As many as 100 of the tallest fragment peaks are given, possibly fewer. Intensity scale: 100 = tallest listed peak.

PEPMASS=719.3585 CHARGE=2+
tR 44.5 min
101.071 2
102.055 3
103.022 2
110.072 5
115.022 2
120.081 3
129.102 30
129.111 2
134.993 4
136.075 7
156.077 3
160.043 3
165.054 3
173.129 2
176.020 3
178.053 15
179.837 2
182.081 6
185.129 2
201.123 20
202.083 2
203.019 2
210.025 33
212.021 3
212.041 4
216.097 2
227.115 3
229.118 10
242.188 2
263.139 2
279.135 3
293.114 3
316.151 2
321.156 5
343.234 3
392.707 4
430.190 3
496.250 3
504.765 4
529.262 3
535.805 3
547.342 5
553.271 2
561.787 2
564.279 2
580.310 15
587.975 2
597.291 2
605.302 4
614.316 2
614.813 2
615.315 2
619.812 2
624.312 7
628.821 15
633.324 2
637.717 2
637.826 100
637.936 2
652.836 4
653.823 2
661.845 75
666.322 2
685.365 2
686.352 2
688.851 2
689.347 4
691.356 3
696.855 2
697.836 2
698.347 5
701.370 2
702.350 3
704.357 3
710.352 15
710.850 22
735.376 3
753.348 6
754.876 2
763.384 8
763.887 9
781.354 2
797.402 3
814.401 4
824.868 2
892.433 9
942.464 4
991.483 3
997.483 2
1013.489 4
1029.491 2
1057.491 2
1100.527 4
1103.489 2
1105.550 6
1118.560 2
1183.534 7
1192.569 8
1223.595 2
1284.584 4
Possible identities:
* DLSNVREQASRY, firm
Error: +1.1 ppm
Explained intensity: 40%
Source protein: WASH complex subunit 5 (WASHC5, Q12768)
Taxon: Homo sapiens
Fragment matches: 101.071 (imm(Q)), 102.055 (imm(E)), 136.075 (imm(Y)), 182.081 (y1), 201.123 (a2), 202.083 (internal-SN), 229.118 (b2), 316.151 (b3), 321.156 (y2-17), 430.190 (b4), 496.250 (y4), 504.765 (y8^2), 529.262 (b5), 553.271 (y9-17^2), 561.787 (y9^2), 605.302 (y10^2), 619.812 (b11-18^2), 624.312 (y5), 628.821 (b11^2), 652.836 (y11-18^2), 661.845 (y11^2), 685.365 (b6), 710.352 (prec-18^2), 710.850 (prec-17^2), 753.348 (y6), 814.401 (b7), 892.433 (y7-17), 942.464 (b8), 1100.527 (b10), 1192.569 (y10-17)

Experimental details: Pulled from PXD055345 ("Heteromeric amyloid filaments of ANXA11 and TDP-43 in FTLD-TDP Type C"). The sample analysed here came from Homo sapiens. Sample conditions: material: prefrontal cortex, sarkosyl-insoluble filament extract; clinical group: FTLD-TDP type C; extract: sarkosyl-insoluble, chymotrypsin digest; fraction: 2. The protease used was chymotrypsin. Instrument and fragmentation method: Q Exactive Plus, HCD.